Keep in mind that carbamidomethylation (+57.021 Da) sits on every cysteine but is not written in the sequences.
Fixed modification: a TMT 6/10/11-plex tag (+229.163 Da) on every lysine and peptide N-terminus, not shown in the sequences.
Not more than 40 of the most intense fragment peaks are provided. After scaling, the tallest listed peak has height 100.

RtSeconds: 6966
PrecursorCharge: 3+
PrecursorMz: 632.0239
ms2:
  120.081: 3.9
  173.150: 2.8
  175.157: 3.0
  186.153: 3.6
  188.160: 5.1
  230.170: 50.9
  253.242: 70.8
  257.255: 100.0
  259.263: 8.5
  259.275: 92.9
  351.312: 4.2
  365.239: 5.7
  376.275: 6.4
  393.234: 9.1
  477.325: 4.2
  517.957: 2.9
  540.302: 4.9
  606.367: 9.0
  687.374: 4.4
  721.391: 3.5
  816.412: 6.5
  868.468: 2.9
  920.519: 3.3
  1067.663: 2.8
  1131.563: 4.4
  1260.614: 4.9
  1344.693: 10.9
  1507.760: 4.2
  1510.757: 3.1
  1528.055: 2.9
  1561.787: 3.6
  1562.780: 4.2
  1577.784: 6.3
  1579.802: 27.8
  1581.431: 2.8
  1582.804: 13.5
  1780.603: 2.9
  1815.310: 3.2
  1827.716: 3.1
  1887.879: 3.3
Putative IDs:
- YFFEKDETK [good]
Mods: only the fixed ones; Elemental formula: C81[13C]12H139N14[15N]3O24; Error: +0.3 ppm; Explained intensity: 21%; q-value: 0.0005; Protein match: Glutathione S-transferase sigma 3 (J7IB22); Precursor neutral mass: 1893.050 Da; Stretches of unproven order: none
Marked peaks: 120.081 is imm(F), 230.170 is intact tag, 365.239 is a1+, 376.275 is y1+, 393.234 is b1+, 477.325 is y2+, 540.302 is b2+, 606.367 is y3+, 687.374 is b3+, 721.391 is y4+, 816.412 is b4+

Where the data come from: Sample from Mytilus galloprovincialis. Sample details: run type: fraction series; material: gills; mixed conditions: control, solvent control (acetone) and TDCPP 10 µg/L at 7 and 28 days; extract: high pH reversed-phase peptide fraction; fraction: fraction 5. The peptides come from proteins digested with trypsin. Recorded on LTQ Orbitrap Elite.